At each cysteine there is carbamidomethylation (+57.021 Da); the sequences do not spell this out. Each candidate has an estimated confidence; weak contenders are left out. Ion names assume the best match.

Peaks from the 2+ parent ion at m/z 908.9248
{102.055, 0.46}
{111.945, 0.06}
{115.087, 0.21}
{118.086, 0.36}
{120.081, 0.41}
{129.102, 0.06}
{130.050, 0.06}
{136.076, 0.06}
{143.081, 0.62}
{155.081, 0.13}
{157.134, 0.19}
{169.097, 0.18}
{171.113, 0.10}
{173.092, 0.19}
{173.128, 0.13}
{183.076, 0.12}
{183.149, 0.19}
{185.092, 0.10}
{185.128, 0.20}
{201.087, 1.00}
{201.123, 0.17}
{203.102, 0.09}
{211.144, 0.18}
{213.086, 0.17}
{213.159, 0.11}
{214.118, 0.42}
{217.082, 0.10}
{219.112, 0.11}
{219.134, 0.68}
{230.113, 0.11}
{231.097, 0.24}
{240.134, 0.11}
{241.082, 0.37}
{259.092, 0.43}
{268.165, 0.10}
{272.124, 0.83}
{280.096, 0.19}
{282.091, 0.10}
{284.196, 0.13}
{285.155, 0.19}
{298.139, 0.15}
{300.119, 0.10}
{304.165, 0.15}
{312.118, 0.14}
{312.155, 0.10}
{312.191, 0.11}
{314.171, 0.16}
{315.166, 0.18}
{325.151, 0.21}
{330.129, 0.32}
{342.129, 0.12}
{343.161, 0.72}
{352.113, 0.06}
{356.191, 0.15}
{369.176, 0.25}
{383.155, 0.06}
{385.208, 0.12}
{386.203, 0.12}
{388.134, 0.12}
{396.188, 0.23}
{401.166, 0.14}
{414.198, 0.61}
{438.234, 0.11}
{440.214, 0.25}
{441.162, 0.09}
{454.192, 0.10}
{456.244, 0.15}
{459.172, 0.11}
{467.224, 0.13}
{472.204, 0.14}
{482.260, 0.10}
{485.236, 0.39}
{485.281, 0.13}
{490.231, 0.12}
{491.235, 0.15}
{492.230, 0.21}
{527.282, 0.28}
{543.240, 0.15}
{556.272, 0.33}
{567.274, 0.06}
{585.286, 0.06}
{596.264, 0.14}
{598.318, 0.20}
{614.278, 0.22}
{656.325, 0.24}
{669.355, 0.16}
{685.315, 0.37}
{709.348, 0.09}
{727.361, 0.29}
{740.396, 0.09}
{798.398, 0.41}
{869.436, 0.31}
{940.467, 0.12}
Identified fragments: 272.124 is AAE internal, 343.161 is b4, 219.134 is y2, 143.081 is b2, 414.198 is b5, 102.055 is imm(E), 214.118 is b3, 798.398 is b9, 485.236 is b6, 685.315 is b8, 118.086 is y1, 556.272 is b7, 330.129 is EAE internal, 869.436 is b10, 396.188 is b5-18, 325.151 is b4-18, 115.087 is a2, 315.166 is a4, 201.123 is y2-18, 314.171 is AEL internal, 312.118 is EAE-18 internal, 401.166 is AEAE internal, 467.224 is b6-18, 388.134 is EEE internal, 940.467 is b11, 385.208 is AAEL internal, 386.203 is a5, 459.172 is EAEE internal
Candidate peptides: {"AAAEAAAELAAAEAEEETV": 0.99}
Chemical formula: C75H121N19O33
Matched intensity: 46%
Bond coverage: 12 of 18
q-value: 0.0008
Taxon: Synechococcus elongatus
Peptide ends: one end was not made by the enzyme

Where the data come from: This one is from Synechococcus elongatus PCC 7942 = FACHB-805. Experimental condition: strain: PCC 7942; material: isolated thylakoid membranes; genotype: wild type; medium: BG11; treatment: growth light (40 µmol photons m-2 s-1); time: 14 days. The digesting enzyme was trypsin. Instrument | Q Exactive.